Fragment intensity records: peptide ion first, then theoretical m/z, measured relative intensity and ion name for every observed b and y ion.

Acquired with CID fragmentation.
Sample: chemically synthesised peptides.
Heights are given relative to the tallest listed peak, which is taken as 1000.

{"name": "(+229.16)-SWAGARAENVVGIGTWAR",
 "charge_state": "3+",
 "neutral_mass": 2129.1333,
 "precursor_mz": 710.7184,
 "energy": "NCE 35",
 "ions": [[685.8726, 1000, "b11^2+"], [978.5181, 877, "b17^2+"], [760.4100, 775, "y7"], [529.7827, 755, "b8^2+"], [907.4764, 755, "y17^2+"], [849.9599, 694, "b15^2+"], [859.4785, 673, "y8"], [770.9253, 592, "b13^2+"], [1072.5898, 551, "y10"], [799.4360, 510, "b14^2+"], [636.3383, 469, "b10^2+"], [590.3045, 408, "y5"], [714.3833, 388, "b12^2+"], [429.7428, 367, "b6^2+"], [586.8041, 367, "b9^2+"], [631.3401, 367, "b4"], [942.9995, 347, "b16^2+"], [814.4368, 326, "y16^2+"], [702.3773, 286, "b5"], [958.5469, 286, "y9"], [636.8384, 224, "y12^2+"], [778.9182, 224, "y15^2+"], [929.5154, 184, "b7"], [1272.6696, 184, "y12"], [574.3187, 163, "b3"], [750.4075, 163, "y14^2+"], [432.2354, 143, "y3"], [703.3886, 143, "y6"], [317.2022, 122, "b1"], [503.2816, 122, "b2"], [536.7985, 122, "y10^2+"], [533.2831, 102, "y4"], [601.3198, 82, "y11^2+"], [858.4783, 82, "b6"], [465.2614, 61, "b7^2+"], [1201.6324, 61, "y11"], [1172.6010, 41, "b9"], [1427.7593, 41, "b12"], [246.1561, 20, "y2"], [352.1979, 20, "y6^2+"], [479.7771, 20, "y9^2+"], [1271.6694, 20, "b10"], [1597.8647, 20, "b14"]]}

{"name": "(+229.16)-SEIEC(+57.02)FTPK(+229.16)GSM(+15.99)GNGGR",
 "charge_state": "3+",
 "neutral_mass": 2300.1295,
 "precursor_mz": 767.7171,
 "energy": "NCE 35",
 "ions": [[688.3715, 1000, "b4"], [775.9181, 1000, "b9^2+"], [848.4022, 1000, "b5"], [446.2448, 500, "b2"], [995.4705, 500, "b6"], [1096.5182, 500, "b7"]]}

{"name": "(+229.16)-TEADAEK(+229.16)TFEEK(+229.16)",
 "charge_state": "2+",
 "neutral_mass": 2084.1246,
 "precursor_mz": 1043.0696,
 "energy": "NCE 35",
 "ions": [[720.4109, 1000, "y8^2+"], [646.3245, 640, "b4"], [1439.8146, 480, "y8"], [813.4430, 250, "y10^2+"], [505.3183, 220, "y2"], [1239.7349, 200, "y6"], [846.4042, 190, "b6"], [882.4770, 190, "y5"], [1580.8208, 180, "b10"], [376.2757, 160, "y1"], [1709.8634, 130, "b11"], [460.2605, 120, "b2"], [781.4293, 110, "y4"], [1203.6621, 110, "b7"], [1368.7775, 100, "y7"], [634.3609, 90, "y3"], [790.9141, 90, "b10^2+"], [877.9643, 90, "y11^2+"], [1625.8787, 90, "y10"], [531.2976, 80, "b3"], [1554.8416, 80, "y9"], [717.3616, 70, "b5"], [855.4354, 70, "b11^2+"], [1451.7782, 70, "b9"], [620.3711, 50, "y6^2+"], [684.8924, 50, "y7^2+"], [1304.7098, 40, "b8"], [602.3347, 30, "b7^2+"], [777.9244, 30, "y9^2+"], [331.2179, 20, "b1"], [726.3928, 20, "b9^2+"], [1754.9213, 20, "y11"], [652.8585, 10, "b8^2+"]]}

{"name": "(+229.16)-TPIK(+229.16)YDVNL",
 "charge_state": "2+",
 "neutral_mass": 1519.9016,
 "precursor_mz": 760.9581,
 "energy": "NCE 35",
 "ions": [[588.8551, 1000, "b6^2+"], [695.4108, 400, "b8^2+"], [1190.6982, 230, "y8"], [638.3893, 190, "b7^2+"], [331.2179, 110, "b1"], [449.8099, 40, "b4^2+"], [531.3416, 40, "b5^2+"], [595.8528, 30, "y8^2+"], [980.5614, 30, "y6"], [541.3547, 20, "b3"], [898.6126, 10, "b4"]]}

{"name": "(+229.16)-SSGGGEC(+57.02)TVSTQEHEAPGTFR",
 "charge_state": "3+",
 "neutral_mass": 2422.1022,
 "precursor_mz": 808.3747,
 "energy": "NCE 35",
 "ions": [[923.9074, 1000, "b16^2+"], [577.3093, 970, "y5"], [888.3889, 890, "b15^2+"], [777.3890, 690, "y7"], [914.4479, 620, "y8"], [648.3464, 490, "y6"], [1064.4880, 410, "b9"], [1043.4905, 260, "y9"], [965.4196, 250, "b8"], [680.3180, 220, "y12^2+"], [704.3412, 220, "b6"], [823.8676, 220, "b14^2+"], [1125.0026, 210, "b20^2+"], [457.7276, 160, "y8^2+"], [924.9127, 160, "y16^2+"], [1509.6688, 160, "b13"], [1151.5200, 120, "b10"], [1272.5967, 120, "y11"], [1458.6971, 120, "y13"], [636.8020, 100, "y11^2+"], [860.3914, 90, "y15^2+"], [864.3719, 90, "b7"], [1359.6288, 90, "y12"], [575.2986, 80, "b5"], [780.3761, 80, "y14^2+"], [1380.6262, 80, "b12"], [404.2343, 60, "b2"], [522.2489, 60, "y9^2+"], [518.2772, 50, "b4"], [586.2782, 50, "y10^2+"], [729.8522, 50, "y13^2+"], [1171.5491, 50, "y10"], [1252.5677, 50, "b11"], [322.1874, 40, "y2"], [461.2557, 40, "b3"], [317.2022, 30, "b1"], [423.2350, 30, "y3"], [1000.9445, 30, "b18^2+"], [1010.4449, 30, "y19^2+"], [480.2565, 20, "y4"], [1775.7704, 20, "b15"], [240.6319, 10, "y4^2+"], [289.1583, 10, "y5^2+"]]}

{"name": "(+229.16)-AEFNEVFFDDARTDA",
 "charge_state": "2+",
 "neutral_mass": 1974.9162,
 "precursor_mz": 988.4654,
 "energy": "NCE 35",
 "ions": [[943.9415, 1000, "b14^2+"], [1443.6630, 470, "b10"], [533.2678, 430, "y5"], [1328.6360, 310, "b9"], [820.4039, 260, "b5"], [919.4723, 260, "b6"], [648.2947, 210, "y6"], [1066.5406, 150, "b7"], [835.9042, 140, "b12^2+"], [1057.4585, 100, "y9"], [1156.5270, 100, "y10"], [430.2499, 90, "b2"], [462.2307, 70, "y4"], [577.3184, 70, "b3"], [691.3613, 70, "b4"], [1213.6091, 70, "b8"], [1546.6809, 70, "y13"], [910.3901, 50, "y8"], [886.4281, 40, "b13^2+"], [1399.6124, 40, "y12"], [763.3217, 30, "y7"], [1285.5696, 30, "y11"], [1675.7235, 30, "y14"], [301.2073, 20, "b1"], [1514.7001, 20, "b11"]]}

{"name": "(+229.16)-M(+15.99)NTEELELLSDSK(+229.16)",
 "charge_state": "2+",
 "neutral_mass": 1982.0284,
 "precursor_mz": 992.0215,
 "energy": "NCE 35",
 "ions": [[463.3078, 1000, "y2"], [1520.7351, 500, "b11"], [665.3668, 333, "y4"], [778.4508, 333, "y5"], [891.5349, 333, "y6"], [963.4655, 333, "b6"], [1020.5775, 167, "y7"], [1133.6615, 167, "y8"], [1205.5922, 167, "b8"], [1262.7041, 167, "y9"]]}

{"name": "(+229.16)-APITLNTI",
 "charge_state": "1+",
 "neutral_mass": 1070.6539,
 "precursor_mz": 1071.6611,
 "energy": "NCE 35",
 "ions": [[940.5665, 1000, "b7"], [839.5188, 950, "b6"], [771.4611, 760, "y7"], [725.4759, 750, "b5"], [612.3918, 590, "b4"], [511.3441, 440, "b3"], [398.2601, 60, "b2"], [301.2073, 50, "b1"], [561.3243, 50, "y5"]]}

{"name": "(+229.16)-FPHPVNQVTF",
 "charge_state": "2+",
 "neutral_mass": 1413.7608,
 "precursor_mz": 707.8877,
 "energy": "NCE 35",
 "ions": [[625.3481, 1000, "b9^2+"], [574.8243, 740, "b8^2+"], [525.2901, 690, "b7^2+"], [611.3503, 570, "b3"], [804.4250, 220, "y7"], [807.4715, 200, "b5"], [461.2608, 90, "b6^2+"], [377.2386, 80, "b1"], [921.5144, 70, "b6"], [471.2456, 60, "y8^2+"], [404.2394, 50, "b5^2+"], [494.2609, 50, "y4"], [608.3038, 50, "y5"], [1038.5367, 50, "y9"], [1148.6414, 30, "b8"], [267.1339, 20, "y2"], [1049.5730, 20, "b7"], [474.2914, 10, "b2"]]}

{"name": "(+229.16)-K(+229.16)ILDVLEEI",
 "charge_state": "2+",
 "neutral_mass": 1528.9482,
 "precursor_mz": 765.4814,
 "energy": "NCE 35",
 "ions": [[700.5121, 1000, "b2"], [635.4128, 690, "b7^2+"], [464.8152, 460, "b4^2+"], [570.8915, 300, "b6^2+"], [514.3494, 220, "b5^2+"], [928.6232, 60, "b4"], [1140.7756, 60, "b6"], [1027.6915, 50, "b5"], [587.4281, 30, "b1"], [813.5963, 30, "b3"], [1269.8182, 30, "b7"]]}